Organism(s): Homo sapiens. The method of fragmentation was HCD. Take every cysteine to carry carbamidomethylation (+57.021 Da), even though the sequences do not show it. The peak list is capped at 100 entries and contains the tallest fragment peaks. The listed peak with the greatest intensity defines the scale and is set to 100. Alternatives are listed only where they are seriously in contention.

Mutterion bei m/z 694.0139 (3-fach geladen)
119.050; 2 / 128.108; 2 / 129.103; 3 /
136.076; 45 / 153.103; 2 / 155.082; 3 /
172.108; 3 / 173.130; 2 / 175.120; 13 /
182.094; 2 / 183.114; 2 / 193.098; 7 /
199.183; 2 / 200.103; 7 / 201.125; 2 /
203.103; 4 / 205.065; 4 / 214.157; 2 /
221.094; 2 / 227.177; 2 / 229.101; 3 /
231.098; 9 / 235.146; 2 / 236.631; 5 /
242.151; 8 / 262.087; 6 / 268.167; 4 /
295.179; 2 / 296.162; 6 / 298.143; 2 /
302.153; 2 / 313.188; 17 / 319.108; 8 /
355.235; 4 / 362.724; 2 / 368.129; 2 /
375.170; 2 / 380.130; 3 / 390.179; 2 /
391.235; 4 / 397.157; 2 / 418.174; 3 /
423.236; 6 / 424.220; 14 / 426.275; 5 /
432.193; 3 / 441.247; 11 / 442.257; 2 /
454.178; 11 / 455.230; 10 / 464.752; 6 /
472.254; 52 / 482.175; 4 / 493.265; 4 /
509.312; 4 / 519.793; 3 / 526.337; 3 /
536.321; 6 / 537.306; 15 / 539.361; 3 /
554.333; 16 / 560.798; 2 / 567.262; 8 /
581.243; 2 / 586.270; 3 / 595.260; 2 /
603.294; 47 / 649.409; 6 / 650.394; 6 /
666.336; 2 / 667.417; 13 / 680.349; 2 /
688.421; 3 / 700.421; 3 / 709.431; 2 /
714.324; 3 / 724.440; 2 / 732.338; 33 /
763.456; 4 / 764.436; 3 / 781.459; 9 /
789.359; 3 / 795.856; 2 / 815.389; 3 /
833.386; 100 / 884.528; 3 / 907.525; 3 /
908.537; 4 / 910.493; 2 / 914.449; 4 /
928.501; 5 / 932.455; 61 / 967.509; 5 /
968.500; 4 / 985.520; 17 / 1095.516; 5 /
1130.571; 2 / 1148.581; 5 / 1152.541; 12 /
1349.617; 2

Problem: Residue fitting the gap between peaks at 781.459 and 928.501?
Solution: A gap of 147.042 fits methionine (M) with oxidation, residue mass 147.035.

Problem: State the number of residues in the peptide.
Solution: It has 19 residues.

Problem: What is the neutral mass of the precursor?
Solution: 2079.020 Da, calculated as (m/z − 1.00728) × 3.

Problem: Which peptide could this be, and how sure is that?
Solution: QAIQILGGM[Oxidation]GYVTEMPAER
Certainty: near certain, 99%

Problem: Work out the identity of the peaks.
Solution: 136.08 = imm(Y); 172.11 = a2; 173.13 = internal-VT-CO; 175.12 = y1; 182.09 = b2-H2O; 183.11 = internal-VT-H2O; 193.10 = internal-GY-CO; 199.18 = internal-IL-CO; 200.10 = b2; 201.13 = internal-VT; 203.10 = internal-TE-CO; 205.07 = internal-GM[Oxidation]; 214.16 = internal-IQ-CO; 221.09 = internal-GY; 227.18 = internal-IL; 229.10 = internal-MP; 231.10 = internal-TE; 236.63 = y4²⁺; 242.15 = internal-IQ; 262.09 = internal-GGM[Oxidation]; 295.18 = b3-H2O; 296.16 = b3-NH3; 298.14 = internal-PAE; 302.15 = y5²⁺; 313.19 = b3; 319.11 = internal-GGM[Oxidation]G; 355.24 = internal-IQI; 368.13 = internal-M[Oxidation]GY; 375.17 = internal-LGGM[Oxidation]; 423.24 = b4-H2O; 424.22 = b4-NH3; 426.28 = internal-AIQI; 441.25 = b4; 455.23 = y4-NH3; 472.25 = y4; 526.34 = a5; 536.32 = b5-H2O; 537.31 = b5-NH3; 554.33 = b5; 586.27 = y5-NH3; 603.29 = y5; 649.41 = b6-H2O; 650.39 = b6-NH3; 667.42 = b6; 714.32 = y6-H2O; 724.44 = b7; 732.34 = y6; 763.46 = b8-H2O; 764.44 = b8-NH3; 781.46 = b8; 833.39 = y7; 910.49 = b9-H2O; 914.45 = y8-H2O; 928.50 = b9; 932.46 = y8; 967.51 = b10-H2O; 968.50 = b10-NH3; 985.52 = b10; 1095.52 = y9; 1130.57 = b11-H2O; 1148.58 = b11; 1152.54 = y10; 1349.62 = y13-CH4SO

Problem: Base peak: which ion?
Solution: Peak m/z 833.386 -> y7: the last 7 residues (TEMPAER), charge 1+.

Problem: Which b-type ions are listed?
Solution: b2, b3, b4, b5, b6, b7, b8, b9, b10 and b11.